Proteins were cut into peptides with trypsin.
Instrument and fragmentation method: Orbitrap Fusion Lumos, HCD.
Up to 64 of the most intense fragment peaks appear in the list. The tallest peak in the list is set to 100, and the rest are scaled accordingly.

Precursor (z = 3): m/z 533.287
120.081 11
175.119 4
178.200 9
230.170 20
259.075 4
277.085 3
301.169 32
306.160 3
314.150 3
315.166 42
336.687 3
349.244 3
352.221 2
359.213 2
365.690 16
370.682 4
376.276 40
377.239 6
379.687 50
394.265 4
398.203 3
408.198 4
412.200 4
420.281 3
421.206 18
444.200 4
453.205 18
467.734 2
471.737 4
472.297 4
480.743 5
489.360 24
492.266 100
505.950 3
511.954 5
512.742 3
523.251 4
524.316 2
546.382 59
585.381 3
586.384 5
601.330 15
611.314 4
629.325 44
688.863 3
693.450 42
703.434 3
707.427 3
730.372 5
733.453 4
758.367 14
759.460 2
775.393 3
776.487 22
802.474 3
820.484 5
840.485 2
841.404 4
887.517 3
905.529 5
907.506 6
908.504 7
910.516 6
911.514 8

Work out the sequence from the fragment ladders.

For precursor m/z 533.287 and charge 3+: neutral mass 1596.839 Da.

The y series goes from the C-terminus, and its starting value is water plus a proton (19.018):
y1 376.276: +357.258 = K(+229.16)
y2 489.360: +113.084 = L/I
y3 546.382: +57.022 = G
y4 693.450: +147.068 = F
y5 840.485: +147.035 = M(+15.99)
The gap from the last y ion to the whole peptide (MH+) is 757.36, which corresponds to residues left unassigned

In the b series, reading runs from the N-terminus and begins at a proton (1.007):
b1 377.239: +376.232 = F with the terminal +229.16
b2 492.266: +115.027 = D
b3 629.325: +137.059 = H
b4 758.367: +129.042 = E

We match the spectrum to (tmt)-FDHEM(ox)FGLK(tmt), calculated mass 1596.838 Da. Telling L from I takes more than these masses.

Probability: 99%
Annotation: 492.266 is b2, 546.382 is y3, 379.687 is b4^2, 629.325 is b3, 693.450 is y4, 315.166 is b3^2, 376.276 is y1, 489.360 is y2, 776.487 is y5-CH4SO, 230.170 is cleaved tag, 453.205 is b5^2, 601.330 is a3, 758.367 is b4, 120.081 is imm. F, 377.239 is b1, 730.372 is a4, 511.954 is precursor-CH4SO^3, 905.529 is y6-CH4SO, 841.404 is b5-CH4SO, 259.075 is int. EM(ox)-H2O, 370.682 is b4-H2O^2, 611.314 is y8^2, 444.200 is b5-H2O^2, 349.244 is a1, 277.085 is int. EM(ox), 306.160 is b3-H2O^2, 840.485 is y5